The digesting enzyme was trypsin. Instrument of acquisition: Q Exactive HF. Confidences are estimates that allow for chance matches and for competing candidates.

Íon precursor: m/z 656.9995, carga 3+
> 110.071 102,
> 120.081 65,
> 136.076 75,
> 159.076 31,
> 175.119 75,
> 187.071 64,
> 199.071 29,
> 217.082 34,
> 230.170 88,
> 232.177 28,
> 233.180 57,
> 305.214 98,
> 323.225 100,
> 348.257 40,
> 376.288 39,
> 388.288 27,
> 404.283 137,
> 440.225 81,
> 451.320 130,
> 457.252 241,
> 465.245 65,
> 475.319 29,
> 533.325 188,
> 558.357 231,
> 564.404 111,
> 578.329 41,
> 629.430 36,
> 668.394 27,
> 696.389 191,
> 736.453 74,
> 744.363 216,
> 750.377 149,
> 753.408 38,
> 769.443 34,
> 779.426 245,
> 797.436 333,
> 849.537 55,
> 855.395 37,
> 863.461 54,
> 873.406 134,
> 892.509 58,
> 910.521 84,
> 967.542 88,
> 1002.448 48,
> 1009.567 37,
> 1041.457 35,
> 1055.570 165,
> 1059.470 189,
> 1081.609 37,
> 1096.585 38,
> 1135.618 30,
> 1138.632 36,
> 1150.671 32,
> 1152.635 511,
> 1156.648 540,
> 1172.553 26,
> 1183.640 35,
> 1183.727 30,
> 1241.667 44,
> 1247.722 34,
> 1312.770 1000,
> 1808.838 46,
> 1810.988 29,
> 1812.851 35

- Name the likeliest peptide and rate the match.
  #1 [TMTpro]-VEYTLGEESEAPGQR | high, 99%

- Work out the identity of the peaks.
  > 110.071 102 ?,
> 120.081 65 ?,
> 136.076 75 Y immonium,
> 159.076 31 ?,
> 175.119 75 y1,
> 187.071 64 ?,
> 199.071 29 ?,
> 217.082 34 ?,
> 230.170 88 ?,
> 232.177 28 ?,
> 233.180 57 ?,
> 305.214 98 cleaved tag,
> 323.225 100 ?,
> 348.257 40 ?,
> 376.288 39 a1,
> 388.288 27 ?,
> 404.283 137 b1,
> 440.225 81 y4-17,
> 451.320 130 ?,
> 457.252 241 y4,
> 465.245 65 ?,
> 475.319 29 ?,
> 533.325 188 b2,
> 558.357 231 ?,
> 564.404 111 ?,
> 578.329 41 ?,
> 629.430 36 ?,
> 668.394 27 a3,
> 696.389 191 b3,
> 736.453 74 ?,
> 744.363 216 y7,
> 750.377 149 ?,
> 753.408 38 ?,
> 769.443 34 a4,
> 779.426 245 b4-18,
> 797.436 333 b4,
> 849.537 55 ?,
> 855.395 37 y8-18,
> 863.461 54 ?,
> 873.406 134 y8,
> 892.509 58 b5-18,
> 910.521 84 b5,
> 967.542 88 b6,
> 1002.448 48 y9,
> 1009.567 37 ?,
> 1041.457 35 y10-18,
> 1055.570 165 ?,
> 1059.470 189 y10,
> 1081.609 37 ?,
> 1096.585 38 b7,
> 1135.618 30 ?,
> 1138.632 36 ?,
> 1150.671 32 ?,
> 1152.635 511 ?,
> 1156.648 540 ?,
> 1172.553 26 y11,
> 1183.640 35 ?,
> 1183.727 30 ?,
> 1241.667 44 ?,
> 1247.722 34 ?,
> 1312.770 1000 ?,
> 1808.838 46 ?,
> 1810.988 29 ?,
> 1812.851 35 ?

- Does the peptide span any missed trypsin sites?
  No missed cleavages.

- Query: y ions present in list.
  y1, y4, y7, y8, y9, y10 and y11.

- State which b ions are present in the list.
  b1, b2, b3, b4, b5, b6 and b7.